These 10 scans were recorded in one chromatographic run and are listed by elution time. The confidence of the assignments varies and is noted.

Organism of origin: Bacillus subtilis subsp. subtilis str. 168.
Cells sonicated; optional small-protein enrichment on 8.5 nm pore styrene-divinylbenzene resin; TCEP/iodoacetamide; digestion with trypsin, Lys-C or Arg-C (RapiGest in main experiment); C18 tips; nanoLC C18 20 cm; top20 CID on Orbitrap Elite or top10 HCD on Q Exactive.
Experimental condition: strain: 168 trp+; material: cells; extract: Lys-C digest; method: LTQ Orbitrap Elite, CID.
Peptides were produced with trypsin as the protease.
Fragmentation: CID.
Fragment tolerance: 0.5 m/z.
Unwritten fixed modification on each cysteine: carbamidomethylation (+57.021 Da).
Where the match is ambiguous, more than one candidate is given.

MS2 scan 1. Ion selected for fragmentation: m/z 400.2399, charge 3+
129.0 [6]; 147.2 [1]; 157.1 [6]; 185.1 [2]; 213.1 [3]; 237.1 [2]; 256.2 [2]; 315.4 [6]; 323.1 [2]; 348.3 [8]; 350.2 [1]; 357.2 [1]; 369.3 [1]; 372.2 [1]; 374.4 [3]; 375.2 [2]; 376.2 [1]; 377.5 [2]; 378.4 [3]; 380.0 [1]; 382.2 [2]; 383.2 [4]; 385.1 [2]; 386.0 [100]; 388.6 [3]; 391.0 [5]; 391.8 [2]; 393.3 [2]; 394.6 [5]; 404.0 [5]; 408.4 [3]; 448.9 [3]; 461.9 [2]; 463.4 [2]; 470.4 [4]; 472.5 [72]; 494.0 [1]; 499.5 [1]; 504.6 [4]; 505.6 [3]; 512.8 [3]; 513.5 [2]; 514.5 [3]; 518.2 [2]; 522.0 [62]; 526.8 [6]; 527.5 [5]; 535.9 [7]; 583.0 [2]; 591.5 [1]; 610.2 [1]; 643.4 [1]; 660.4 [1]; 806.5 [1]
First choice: (carb)-LVHGGLRYLK
Confidence in the match: very likely, 85%
Runners-up: anything else - long shot, 15%
Formula: C55H91N17O13; Calculated monoisotopic mass: 1197.6982 Da; Mass error: -0.3 ppm; Protein match: Aerobic glycerol-3-phosphate dehydrogenase (glpD, P18158)
Peak identities: 157.1 -> b1; 348.3 -> y9^3+; 404.0 -> y7^2+; 470.4 -> b8^2+; 472.5 -> y8^2+; 522.0 -> y9^2+; 526.8 -> b9^2+

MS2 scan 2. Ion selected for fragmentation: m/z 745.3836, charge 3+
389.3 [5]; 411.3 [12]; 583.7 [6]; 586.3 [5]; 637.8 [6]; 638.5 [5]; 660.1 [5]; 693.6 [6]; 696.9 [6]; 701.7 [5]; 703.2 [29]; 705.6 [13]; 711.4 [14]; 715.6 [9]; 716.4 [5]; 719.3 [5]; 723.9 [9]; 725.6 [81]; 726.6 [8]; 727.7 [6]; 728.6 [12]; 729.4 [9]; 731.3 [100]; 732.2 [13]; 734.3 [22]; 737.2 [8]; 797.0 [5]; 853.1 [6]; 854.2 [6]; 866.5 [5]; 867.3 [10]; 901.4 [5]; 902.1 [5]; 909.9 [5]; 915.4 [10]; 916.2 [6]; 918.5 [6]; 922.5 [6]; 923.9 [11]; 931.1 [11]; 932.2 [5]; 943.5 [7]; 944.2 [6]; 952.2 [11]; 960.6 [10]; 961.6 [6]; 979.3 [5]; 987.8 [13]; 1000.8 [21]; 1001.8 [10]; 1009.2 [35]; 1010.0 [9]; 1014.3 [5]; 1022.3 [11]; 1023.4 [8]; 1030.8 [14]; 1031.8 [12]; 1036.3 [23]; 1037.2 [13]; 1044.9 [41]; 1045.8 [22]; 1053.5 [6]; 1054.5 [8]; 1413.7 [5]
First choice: (carb)-SLLERGCTPLQDRYIGNAK
Confidence in the match: long shot, 35%
Runners-up: anything else - likely, 65%
Peak identities: 389.3 -> y4; 411.3 -> y7^2+; 583.7 -> y15^3+; 637.8 -> y11^2+; 797.0 -> y14^2+; 867.3 -> b14^2+; 918.5 -> y8-H2O; 923.9 -> b15^2+; 952.2 -> b16^2+; 960.6 -> b8; 961.6 -> b8 M+1; 1009.2 -> b17^2+; 1044.9 -> b18^2+; 1413.7 -> b12

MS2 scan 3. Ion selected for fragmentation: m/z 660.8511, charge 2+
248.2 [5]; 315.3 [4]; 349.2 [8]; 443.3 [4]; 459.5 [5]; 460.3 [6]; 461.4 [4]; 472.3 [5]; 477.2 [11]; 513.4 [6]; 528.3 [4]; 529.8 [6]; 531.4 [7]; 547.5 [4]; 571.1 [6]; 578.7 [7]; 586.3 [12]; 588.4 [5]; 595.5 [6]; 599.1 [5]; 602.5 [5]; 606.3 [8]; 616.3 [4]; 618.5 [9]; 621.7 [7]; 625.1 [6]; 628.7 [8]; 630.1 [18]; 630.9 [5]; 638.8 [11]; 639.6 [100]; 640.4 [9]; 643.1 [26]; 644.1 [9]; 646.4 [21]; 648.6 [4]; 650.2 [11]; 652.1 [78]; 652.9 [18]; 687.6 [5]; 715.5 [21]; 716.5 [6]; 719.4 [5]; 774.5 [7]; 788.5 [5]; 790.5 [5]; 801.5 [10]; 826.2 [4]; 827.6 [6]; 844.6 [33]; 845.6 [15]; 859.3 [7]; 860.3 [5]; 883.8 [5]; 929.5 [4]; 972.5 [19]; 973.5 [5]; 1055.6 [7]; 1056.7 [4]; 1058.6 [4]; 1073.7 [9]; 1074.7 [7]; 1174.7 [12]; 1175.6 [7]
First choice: (carb)-SMLRAIEQTTK
Confidence in the match: very likely, 90%
Runners-up: none
Formula: C54H97N17O19S; Calculated monoisotopic mass: 1319.6867 Da; Mass error: +0.7 ppm; Protein match: DEAD-box ATP-dependent RNA helicase CshA (cshA, P96614)
Peak identities: 248.2 -> y2; 349.2 -> y3; 459.5 -> y4-H2O; 460.3 -> y4-NH3; 477.2 -> y4; 513.4 -> b4-H2O; 531.4 -> b4; 588.4 -> y5-H2O; 602.5 -> b5; 606.3 -> y5; 652.1 -> prec-H2O^2+; 715.5 -> b6; 716.5 -> b6 M+1; 719.4 -> y6; 790.5 -> y7; 827.6 -> b7-NH3; 844.6 -> b7; 845.6 -> b7 M+1; 929.5 -> y8-NH3; 972.5 -> b8; 973.5 -> b8 M+1; 1055.6 -> b9-H2O; 1073.7 -> b9; 1074.7 -> b9 M+1; 1174.7 -> b10; 1175.6 -> b10 M+1

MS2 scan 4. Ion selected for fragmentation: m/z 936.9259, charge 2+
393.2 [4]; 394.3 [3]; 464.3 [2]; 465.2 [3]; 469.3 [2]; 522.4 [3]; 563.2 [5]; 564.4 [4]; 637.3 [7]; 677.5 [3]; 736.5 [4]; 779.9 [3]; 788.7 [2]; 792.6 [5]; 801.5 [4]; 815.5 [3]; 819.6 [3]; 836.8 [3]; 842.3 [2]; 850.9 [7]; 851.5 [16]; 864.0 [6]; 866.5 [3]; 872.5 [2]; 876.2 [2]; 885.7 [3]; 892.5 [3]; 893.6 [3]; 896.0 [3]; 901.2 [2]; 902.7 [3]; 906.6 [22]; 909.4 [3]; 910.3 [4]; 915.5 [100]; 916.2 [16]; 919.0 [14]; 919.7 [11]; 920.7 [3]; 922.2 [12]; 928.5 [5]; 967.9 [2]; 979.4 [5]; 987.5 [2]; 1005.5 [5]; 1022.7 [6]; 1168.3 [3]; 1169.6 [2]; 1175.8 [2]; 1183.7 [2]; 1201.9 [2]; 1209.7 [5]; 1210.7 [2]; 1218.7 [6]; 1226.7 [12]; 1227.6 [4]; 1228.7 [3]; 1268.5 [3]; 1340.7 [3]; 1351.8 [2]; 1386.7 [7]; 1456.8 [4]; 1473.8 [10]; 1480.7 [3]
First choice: EAAQSCGFK(carb)DVDEFVK
Confidence in the match: likely, 70%
Runners-up: anything else - long shot, 30%
Peak identities: 393.2 -> y3; 469.3 -> b5-H2O; 522.4 -> y4; 637.3 -> y5; 736.5 -> y6; 851.5 -> y7 or b8; 1169.6 -> y9; 1209.7 -> y10-NH3; 1210.7 -> y10-NH3 M+1; 1218.7 -> b11-H2O; 1226.7 -> y10; 1227.6 -> y10 M+1; 1351.8 -> b12; 1386.7 -> y11; 1473.8 -> y12; 1480.7 -> b13

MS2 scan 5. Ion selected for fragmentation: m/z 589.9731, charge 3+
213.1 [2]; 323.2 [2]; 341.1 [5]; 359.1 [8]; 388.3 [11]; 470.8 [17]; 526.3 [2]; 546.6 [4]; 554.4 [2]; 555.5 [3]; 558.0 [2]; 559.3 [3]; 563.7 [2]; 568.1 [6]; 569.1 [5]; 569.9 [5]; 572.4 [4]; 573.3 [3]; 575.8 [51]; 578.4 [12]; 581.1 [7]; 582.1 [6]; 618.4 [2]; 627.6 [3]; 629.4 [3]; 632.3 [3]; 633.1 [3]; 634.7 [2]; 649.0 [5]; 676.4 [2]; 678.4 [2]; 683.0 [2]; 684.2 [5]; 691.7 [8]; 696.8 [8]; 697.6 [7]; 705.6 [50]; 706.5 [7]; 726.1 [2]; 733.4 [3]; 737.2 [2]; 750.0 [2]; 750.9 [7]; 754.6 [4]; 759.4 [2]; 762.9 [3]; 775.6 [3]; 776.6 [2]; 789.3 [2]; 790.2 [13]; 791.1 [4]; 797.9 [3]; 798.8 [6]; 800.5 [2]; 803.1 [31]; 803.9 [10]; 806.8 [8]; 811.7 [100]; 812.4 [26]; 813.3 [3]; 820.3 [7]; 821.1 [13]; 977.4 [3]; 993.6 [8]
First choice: (carb)-LSDRYISDRFLPDK
Confidence in the match: very likely, 85%
Runners-up: anything else - long shot, 15%
Formula: C78H122N22O25; Calculated monoisotopic mass: 1766.8951 Da; Mass error: +1.3 ppm; Protein match: Negative regulator of genetic competence ClpC/MecB (clpC, P37571)
Peak identities: 388.3 -> y6^2+; 470.8 -> y11^3+ or b11^3+; 627.6 -> y10^2+; 649.0 -> b10^2+; 678.4 -> b5; 705.6 -> y11^2+ or b11^2+; 762.9 -> y12^2+; 806.8 -> y13^2+; 811.7 -> b13^2+; 977.4 -> y8; 993.6 -> b8

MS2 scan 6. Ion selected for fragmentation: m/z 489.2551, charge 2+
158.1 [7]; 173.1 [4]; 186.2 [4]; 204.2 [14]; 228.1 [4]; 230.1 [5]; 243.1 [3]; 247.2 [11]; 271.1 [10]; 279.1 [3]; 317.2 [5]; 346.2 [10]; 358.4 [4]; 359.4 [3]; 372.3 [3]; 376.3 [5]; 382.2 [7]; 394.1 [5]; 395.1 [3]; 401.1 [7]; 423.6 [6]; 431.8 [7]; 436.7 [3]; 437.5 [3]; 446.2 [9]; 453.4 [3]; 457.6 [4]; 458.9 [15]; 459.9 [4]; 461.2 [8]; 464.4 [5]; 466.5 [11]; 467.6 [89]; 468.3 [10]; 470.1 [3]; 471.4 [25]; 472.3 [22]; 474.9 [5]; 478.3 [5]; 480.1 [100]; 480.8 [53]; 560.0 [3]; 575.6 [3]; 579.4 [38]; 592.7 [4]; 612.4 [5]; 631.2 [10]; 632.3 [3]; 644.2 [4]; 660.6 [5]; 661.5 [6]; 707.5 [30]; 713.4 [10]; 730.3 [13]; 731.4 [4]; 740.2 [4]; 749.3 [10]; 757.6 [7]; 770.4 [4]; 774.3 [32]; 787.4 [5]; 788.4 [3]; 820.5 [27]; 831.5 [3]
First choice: (carb)-NLQDFIGK
Confidence in the match: very likely, 90%
Runners-up: none
Formula: C43H68N12O14; Calculated monoisotopic mass: 976.4978 Da; Mass error: -2.2 ppm; Protein match: Lon protease 1 (lon1, P37945)
Peak identities: 158.1 -> b1; 186.2 -> y2-H2O; 204.2 -> y2; 243.1 -> a2; 271.1 -> b2; 317.2 -> y3; 382.2 -> b3-NH3; 464.4 -> y4; 480.1 -> prec-H2O^2+; 579.4 -> y5; 644.2 -> b5-NH3; 661.5 -> b5; 707.5 -> y6; 774.3 -> b6; 820.5 -> y7; 831.5 -> b7

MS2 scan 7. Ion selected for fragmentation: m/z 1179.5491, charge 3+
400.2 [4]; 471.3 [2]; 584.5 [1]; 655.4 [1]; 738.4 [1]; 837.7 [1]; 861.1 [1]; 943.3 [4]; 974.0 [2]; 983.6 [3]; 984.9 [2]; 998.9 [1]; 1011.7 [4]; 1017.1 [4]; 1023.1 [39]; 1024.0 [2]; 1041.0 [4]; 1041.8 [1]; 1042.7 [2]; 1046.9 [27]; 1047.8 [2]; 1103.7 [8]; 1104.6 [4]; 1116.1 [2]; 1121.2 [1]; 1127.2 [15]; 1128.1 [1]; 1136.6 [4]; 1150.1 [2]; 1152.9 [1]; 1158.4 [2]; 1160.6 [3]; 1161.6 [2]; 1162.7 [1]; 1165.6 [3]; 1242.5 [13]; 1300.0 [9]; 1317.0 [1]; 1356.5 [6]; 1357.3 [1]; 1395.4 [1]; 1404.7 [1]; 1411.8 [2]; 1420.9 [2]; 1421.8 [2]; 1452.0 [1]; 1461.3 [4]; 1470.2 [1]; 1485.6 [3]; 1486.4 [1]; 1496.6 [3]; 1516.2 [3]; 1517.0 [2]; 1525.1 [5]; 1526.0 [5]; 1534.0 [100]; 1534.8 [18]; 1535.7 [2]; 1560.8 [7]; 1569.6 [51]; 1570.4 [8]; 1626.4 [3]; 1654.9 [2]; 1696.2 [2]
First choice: (carb)-DAGIAPEEIDYINAHGTSTYYNDKYETMAIK
Confidence in the match: likely, 75%
Runners-up: anything else - long shot, 25%
Peak identities: 400.2 -> b4; 471.3 -> b5; 983.6 -> y8; 1011.7 -> y17^2+; 1023.1 -> y26^3+; 1046.9 -> y18^2+ or y27^3+; 1127.2 -> y30^3+; 1160.6 -> y20^2+; 1242.5 -> y21^2+; 1300.0 -> y22^2+; 1356.5 -> y23^2+; 1411.8 -> y24-H2O^2+; 1420.9 -> y24^2+; 1485.6 -> y25^2+; 1534.0 -> y26^2+; 1569.6 -> y27^2+

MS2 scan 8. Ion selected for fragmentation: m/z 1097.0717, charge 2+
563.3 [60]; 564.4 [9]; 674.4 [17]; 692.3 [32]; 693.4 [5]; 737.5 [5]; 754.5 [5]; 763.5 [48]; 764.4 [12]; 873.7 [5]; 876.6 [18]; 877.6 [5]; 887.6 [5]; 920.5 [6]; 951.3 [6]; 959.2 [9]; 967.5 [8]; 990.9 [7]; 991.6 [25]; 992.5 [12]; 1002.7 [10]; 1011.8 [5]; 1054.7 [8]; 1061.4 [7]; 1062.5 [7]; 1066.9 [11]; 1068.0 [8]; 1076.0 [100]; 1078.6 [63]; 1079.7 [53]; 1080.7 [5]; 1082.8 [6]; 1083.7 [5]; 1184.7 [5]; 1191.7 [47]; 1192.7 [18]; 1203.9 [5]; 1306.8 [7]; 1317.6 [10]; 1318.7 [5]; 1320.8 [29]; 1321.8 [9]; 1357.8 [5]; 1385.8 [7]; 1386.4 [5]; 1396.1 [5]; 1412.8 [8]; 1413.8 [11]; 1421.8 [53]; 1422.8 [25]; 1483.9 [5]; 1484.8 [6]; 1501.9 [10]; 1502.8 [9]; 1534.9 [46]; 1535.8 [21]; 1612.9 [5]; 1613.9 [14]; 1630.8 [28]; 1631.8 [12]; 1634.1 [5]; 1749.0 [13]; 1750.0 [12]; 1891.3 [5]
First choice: K(carb)SSVDVLTELSDIAEPYGVK
Confidence in the match: toss-up, 45%
Runners-up: (carb)-KSSVDVLTELSDIAEPYGVK - toss-up, 40%
Protein match: Inosose isomerase (iolI, P42419)
Peak identities (top candidate): 563.3 -> y5; 564.4 -> y5 M+1; 674.4 -> y6-H2O; 692.3 -> y6; 693.4 -> y6 M+1; 754.5 -> b7-H2O; 763.5 -> y7; 764.4 -> y7 M+1; 873.7 -> b8; 876.6 -> y8; 877.6 -> y8 M+1; 959.2 -> y18-H2O^2+; 991.6 -> y9; 992.5 -> y9 M+1; 1002.7 -> y19-H2O^2+ or b9; 1078.6 -> y10; 1079.7 -> y10 M+1; 1184.7 -> b11-H2O; 1191.7 -> y11; 1192.7 -> y11 M+1; 1317.6 -> b12; 1318.7 -> b12 M+1; 1320.8 -> y12; 1321.8 -> y12 M+1; 1412.8 -> b13-H2O; 1413.8 -> b13-NH3; 1421.8 -> y13; 1422.8 -> y13 M+1; 1483.9 -> b14-H2O; 1484.8 -> b14-NH3; 1501.9 -> b14; 1502.8 -> b14 M+1; 1534.9 -> y14; 1535.8 -> y14 M+1; 1612.9 -> b15-H2O; 1613.9 -> b15-NH3; 1630.8 -> b15; 1631.8 -> b15 M+1; 1749.0 -> y16; 1750.0 -> y16 M+1

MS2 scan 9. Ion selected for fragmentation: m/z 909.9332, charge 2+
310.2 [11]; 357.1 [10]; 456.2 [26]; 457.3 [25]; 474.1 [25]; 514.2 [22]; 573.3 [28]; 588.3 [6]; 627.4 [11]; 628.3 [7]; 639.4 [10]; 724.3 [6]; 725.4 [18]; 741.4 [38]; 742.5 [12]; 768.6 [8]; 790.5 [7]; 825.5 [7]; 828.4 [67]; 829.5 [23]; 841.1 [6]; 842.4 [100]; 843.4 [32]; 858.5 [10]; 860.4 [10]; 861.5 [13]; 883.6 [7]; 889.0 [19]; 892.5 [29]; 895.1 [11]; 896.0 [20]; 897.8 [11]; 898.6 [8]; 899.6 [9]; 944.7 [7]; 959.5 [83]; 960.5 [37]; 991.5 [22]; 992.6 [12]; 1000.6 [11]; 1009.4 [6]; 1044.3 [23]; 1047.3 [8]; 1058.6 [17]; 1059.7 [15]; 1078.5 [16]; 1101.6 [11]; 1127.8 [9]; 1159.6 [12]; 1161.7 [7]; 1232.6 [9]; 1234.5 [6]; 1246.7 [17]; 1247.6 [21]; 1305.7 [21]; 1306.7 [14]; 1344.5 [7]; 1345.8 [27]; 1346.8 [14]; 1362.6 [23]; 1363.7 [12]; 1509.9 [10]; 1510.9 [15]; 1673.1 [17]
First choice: (carb)-DDTVVSTVMSNLGFYK
Confidence in the match: very likely, 90%
Runners-up: none
Formula: C79H123N19O28S; Calculated monoisotopic mass: 1817.8506 Da; Mass error: +0.7 ppm; Protein match: Phosphoglucosamine mutase (glmM, O34824)
Peak identities: 310.2 -> y2; 357.1 -> b3-H2O; 456.2 -> b4-H2O; 457.3 -> y3; 474.1 -> b4; 514.2 -> y4; 573.3 -> b5; 627.4 -> y5; 724.3 -> y6-NH3; 741.4 -> y6; 742.5 -> y6 M+1; 828.4 -> y7; 829.5 -> y7 M+1; 842.4 -> b8-H2O; 843.4 -> b8-H2O M+1; 860.4 -> b8; 959.5 -> y8; 960.5 -> y8 M+1; 991.5 -> b9; 992.6 -> b9 M+1; 1058.6 -> y9; 1078.5 -> b10; 1159.6 -> y10; 1246.7 -> y11; 1305.7 -> b12; 1306.7 -> b12 M+1; 1345.8 -> y12; 1346.8 -> y12 M+1; 1362.6 -> b13; 1363.7 -> b13 M+1

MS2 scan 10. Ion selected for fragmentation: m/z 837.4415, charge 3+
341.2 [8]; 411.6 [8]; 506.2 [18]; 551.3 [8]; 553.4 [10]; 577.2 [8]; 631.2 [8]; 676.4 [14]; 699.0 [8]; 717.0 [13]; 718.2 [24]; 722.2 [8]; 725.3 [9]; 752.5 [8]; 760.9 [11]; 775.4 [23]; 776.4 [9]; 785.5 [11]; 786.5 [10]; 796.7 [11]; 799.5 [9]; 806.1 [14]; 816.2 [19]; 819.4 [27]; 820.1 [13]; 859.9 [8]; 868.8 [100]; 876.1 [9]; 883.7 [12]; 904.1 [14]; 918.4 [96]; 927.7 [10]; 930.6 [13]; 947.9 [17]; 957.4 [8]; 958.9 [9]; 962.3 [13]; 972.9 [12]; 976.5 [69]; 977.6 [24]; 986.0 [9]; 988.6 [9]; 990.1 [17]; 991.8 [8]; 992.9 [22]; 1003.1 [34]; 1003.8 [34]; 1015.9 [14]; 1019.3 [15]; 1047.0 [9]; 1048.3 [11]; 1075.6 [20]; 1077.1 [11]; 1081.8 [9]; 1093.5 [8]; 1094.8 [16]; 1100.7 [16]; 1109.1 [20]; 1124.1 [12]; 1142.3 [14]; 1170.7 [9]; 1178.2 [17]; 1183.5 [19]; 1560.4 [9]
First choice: (carb)-IADYGIVGDLFEVVPLLTEEFK
Confidence in the match: toss-up, 40%
Runners-up: anything else - toss-up, 60%
Peak identities: 506.2 -> b4; 676.4 -> b6; 717.0 -> y12-H2O^2+; 775.4 -> b7; 776.4 -> b7 M+1; 868.8 -> y15^2+; 918.4 -> y16^2+; 976.5 -> y8; 977.6 -> y8 M+1; 1003.1 -> y18^2+; 1075.6 -> y9; 1109.1 -> b20^2+; 1142.3 -> y20^2+